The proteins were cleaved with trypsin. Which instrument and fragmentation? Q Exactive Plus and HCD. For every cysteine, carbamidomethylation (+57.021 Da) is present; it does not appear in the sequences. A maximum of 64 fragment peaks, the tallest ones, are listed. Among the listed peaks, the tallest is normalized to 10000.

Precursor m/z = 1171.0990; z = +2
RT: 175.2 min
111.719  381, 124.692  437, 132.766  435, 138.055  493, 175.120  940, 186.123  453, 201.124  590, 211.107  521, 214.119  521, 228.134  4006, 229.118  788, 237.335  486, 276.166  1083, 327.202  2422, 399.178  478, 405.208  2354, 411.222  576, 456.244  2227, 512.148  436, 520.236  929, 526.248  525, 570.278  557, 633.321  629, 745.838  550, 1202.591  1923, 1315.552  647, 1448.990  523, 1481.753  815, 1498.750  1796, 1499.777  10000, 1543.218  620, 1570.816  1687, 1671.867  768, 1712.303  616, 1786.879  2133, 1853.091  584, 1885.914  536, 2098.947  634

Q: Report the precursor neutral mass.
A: Result 2340.183 Da; calc: (m/z − 1.00728) × 2.

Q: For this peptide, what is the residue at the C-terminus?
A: Residue: arginine (R).

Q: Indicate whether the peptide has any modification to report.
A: Yes, deamidation on N18.

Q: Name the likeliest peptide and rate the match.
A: LNVEVDTAPTVDLNQVLN[Deamidated]ETR
Match confidence: 99%

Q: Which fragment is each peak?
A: 1499.777 y13, 228.134 b2, 327.202 b3, 405.208 y3, 456.244 b4, 1786.879 y16, 1202.591 y10, 1570.816 y14, 276.166 y2, 175.120 y1, 520.236 y4, 1481.753 b14, 229.118 int. VE, 1671.867 y15, 633.321 y5, 201.124 int. TV, 214.119 int. NV, 211.107 b2-NH3, 186.123 int. NV-CO

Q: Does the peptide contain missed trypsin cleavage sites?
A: None were missed.

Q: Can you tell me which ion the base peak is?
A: The m/z 1499.777 peak is y13, meaning the last 13 residues (PTVDLNQVLNETR), charge 1+.

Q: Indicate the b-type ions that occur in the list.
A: b2, b3, b4 and b14.

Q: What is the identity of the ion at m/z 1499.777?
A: The signal at m/z 1499.777 corresponds to y13, namely the last 13 residues (PTVDLNQVLNETR), charge 1+.